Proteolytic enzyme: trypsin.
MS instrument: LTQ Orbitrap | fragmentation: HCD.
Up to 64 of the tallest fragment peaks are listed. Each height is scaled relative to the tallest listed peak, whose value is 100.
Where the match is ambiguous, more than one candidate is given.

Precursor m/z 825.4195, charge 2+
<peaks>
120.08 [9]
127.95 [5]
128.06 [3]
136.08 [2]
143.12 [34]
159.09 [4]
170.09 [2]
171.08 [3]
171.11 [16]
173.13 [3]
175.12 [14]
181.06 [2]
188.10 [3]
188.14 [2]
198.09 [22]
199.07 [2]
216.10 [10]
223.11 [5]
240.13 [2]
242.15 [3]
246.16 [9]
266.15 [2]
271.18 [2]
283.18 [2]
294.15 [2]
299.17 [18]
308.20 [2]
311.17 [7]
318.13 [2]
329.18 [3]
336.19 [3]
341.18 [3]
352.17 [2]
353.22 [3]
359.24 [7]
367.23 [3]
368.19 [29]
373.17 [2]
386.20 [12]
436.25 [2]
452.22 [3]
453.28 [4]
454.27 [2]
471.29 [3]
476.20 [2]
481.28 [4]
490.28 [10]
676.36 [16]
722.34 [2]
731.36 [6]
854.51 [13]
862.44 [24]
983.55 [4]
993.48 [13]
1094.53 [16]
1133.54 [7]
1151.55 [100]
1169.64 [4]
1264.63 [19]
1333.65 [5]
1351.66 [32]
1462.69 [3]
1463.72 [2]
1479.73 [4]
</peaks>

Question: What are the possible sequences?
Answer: GIQSIGTMWWMLAR [confident]

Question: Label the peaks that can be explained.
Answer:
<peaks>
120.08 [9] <n/a>
127.95 [5] <n/a>
128.06 [3] <n/a>
136.08 [2] <n/a>
143.12 [34] <a2>
159.09 [4] <imm W>
170.09 [2] <n/a>
171.08 [3] <n/a>
171.11 [16] <b2>
173.13 [3] <n/a>
175.12 [14] <y1>
181.06 [2] <n/a>
188.10 [3] <internal QS-CO>
188.14 [2] <n/a>
198.09 [22] <internal QS-H2O>
199.07 [2] <n/a>
216.10 [10] <internal QS>
223.11 [5] <n/a>
240.13 [2] <n/a>
242.15 [3] <internal IQ>
246.16 [9] <y2>
266.15 [2] <n/a>
271.18 [2] <a3>
283.18 [2] <n/a>
294.15 [2] <n/a>
299.17 [18] <b3>
308.20 [2] <n/a>
311.17 [7] <internal IQS-H2O>
318.13 [2] <internal MW>
329.18 [3] <internal IQS>
336.19 [3] <n/a>
341.18 [3] <n/a>
352.17 [2] <n/a>
353.22 [3] <n/a>
359.24 [7] <y3>
367.23 [3] <n/a>
368.19 [29] <b4-H2O>
373.17 [2] <internal WW>
386.20 [12] <b4>
436.25 [2] <n/a>
452.22 [3] <n/a>
453.28 [4] <n/a>
454.27 [2] <n/a>
471.29 [3] <n/a>
476.20 [2] <internal GTMW>
481.28 [4] <b5-H2O>
490.28 [10] <y4>
676.36 [16] <y5>
722.34 [2] <n/a>
731.36 [6] <y12-H2O++>
854.51 [13] <n/a>
862.44 [24] <y6>
983.55 [4] <n/a>
993.48 [13] <y7>
1094.53 [16] <y8>
1133.54 [7] <y9-H2O>
1151.55 [100] <y9>
1169.64 [4] <n/a>
1264.63 [19] <y10>
1333.65 [5] <y11-H2O>
1351.66 [32] <y11>
1462.69 [3] <y12-NH3>
1463.72 [2] <n/a>
1479.73 [4] <y12>
</peaks>

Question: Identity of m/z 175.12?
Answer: The m/z 175.12 peak is y1, meaning the last residue (R), charge 1+.

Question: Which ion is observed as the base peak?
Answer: The peak at m/z 1151.55 is assigned to y9, which represents the last 9 residues (GTMWWMLAR), charge 1+.

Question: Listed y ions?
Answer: y1, y2, y3, y4, y5, y6, y7, y8, y9, y10, y11 and y12.